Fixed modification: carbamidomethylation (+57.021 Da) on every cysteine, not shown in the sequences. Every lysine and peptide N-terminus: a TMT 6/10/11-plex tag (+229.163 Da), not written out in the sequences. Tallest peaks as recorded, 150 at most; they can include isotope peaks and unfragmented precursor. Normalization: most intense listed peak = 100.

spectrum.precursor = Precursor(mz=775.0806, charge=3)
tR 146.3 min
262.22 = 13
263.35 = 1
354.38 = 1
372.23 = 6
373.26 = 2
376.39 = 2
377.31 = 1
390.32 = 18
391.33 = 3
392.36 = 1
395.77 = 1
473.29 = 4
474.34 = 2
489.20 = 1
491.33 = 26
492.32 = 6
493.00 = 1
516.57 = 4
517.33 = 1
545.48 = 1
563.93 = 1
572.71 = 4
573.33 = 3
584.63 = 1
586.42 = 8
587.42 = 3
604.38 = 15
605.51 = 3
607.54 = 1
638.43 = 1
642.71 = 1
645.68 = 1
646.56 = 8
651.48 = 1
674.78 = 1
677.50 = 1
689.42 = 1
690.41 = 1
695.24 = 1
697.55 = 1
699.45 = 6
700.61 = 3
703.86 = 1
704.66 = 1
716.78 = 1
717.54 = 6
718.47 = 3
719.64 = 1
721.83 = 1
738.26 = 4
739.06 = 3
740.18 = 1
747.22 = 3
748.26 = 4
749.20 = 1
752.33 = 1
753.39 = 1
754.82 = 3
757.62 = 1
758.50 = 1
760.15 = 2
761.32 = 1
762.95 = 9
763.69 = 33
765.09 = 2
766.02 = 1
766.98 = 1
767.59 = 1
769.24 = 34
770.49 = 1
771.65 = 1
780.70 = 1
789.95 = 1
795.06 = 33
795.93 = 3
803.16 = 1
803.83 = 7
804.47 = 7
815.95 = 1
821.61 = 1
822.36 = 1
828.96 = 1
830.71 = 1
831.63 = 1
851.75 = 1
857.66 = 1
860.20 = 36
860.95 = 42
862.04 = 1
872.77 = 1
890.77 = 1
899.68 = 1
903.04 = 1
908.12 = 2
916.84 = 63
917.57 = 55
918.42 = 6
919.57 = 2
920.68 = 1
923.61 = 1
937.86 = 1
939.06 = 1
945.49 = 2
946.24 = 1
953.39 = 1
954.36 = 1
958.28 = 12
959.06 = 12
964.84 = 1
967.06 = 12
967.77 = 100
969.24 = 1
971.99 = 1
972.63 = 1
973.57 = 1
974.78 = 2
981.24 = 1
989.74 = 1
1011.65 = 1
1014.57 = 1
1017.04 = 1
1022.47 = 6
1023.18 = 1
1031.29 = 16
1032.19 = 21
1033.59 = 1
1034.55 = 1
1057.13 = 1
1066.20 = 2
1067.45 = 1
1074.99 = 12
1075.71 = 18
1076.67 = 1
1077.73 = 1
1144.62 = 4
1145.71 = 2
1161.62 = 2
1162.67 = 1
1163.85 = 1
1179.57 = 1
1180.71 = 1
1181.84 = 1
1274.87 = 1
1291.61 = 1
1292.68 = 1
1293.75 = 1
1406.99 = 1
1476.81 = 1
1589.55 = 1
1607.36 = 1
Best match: DQSETQLLFDSILLTQSR
Estimated confidence: 99%
Mods: only the fixed ones
Molecular formula: C98[13C]4H168N25[15N]O35
Cleavages seen: 9 of 17
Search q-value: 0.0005
Taxon: Sparus aurata
Interpreted peaks: 967.77 (b15++), 916.84 (b14++), 917.57 (y8+), 860.95 (b13++), 769.24 (precursor-H2O+++), 795.06 (b12-H2O++), 491.33 (y4+), 390.32 (y3+), 1031.29 (b16++), 604.38 (y5+), 262.22 (y2+), 1074.99 (b17++), 646.56 (b9++), 586.42 (y5-H2O+), 699.45 (y6-H2O+), 717.54 (y6+), 492.32 (y4+ isotope), 372.23 (y3-H2O+), 1144.62 (b8+), 605.51 (y5+ isotope), 391.33 (y3+ isotope), 700.61 (y6-H2O+ isotope), 718.47 (y6+ isotope), 373.26 (y3-H2O+ isotope), 1145.71 (b8+ isotope)

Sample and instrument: The sample was prepared from Sparus aurata. FACS-isolated cells or sperm lysed in SDS; FASP tryptic digestion; TMT 6-plex (whole cell) or 10-plex (nuclear) labelling; SCX or high-pH RP fractionation; nanoLC-MS/MS on LTQ-Orbitrap XL (CID/HCD) or Orbitrap Fusion Lumos (SPS-MS3). Cleaved with trypsin. Fragment ions were generated by CID. Low-resolution MS/MS; allow 0.5 m/z on fragment masses.